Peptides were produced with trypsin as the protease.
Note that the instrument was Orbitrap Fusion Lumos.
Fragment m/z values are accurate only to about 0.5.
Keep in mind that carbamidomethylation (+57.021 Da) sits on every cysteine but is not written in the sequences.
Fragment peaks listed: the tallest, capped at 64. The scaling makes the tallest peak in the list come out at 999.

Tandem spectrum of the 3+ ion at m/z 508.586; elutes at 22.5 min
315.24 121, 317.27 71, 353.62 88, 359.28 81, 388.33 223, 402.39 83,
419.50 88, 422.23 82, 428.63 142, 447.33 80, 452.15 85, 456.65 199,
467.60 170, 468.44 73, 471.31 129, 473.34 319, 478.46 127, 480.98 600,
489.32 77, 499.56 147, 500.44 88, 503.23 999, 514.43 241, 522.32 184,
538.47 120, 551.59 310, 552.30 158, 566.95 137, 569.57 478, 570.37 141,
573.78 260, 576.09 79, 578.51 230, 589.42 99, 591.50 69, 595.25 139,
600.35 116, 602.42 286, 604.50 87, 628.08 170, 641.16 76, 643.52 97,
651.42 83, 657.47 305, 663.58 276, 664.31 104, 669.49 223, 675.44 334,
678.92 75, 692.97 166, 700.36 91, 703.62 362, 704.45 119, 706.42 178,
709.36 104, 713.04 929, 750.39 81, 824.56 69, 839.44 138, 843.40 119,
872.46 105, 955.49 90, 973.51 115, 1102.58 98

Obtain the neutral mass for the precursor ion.
It comes to 1522.736 Da, via (m/z − 1.00728) × 3.

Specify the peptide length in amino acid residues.
Number of residues: 14.

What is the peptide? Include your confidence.
VSERVEDGTYAAAR
Probability correct: 99%
Next best: none found

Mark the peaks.
mz,ion
317.27,y3
388.33,y4
478.46,b9-H2O(2+)
551.59,y5
604.50,b11(2+)
669.49,y12(2+)
675.44,b13(2+)
700.36,b6
709.36,y7
713.04,y13(2+)
824.56,y8
872.46,b8
973.51,b9

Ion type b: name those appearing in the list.
b6, b8, b9, b11 and b13.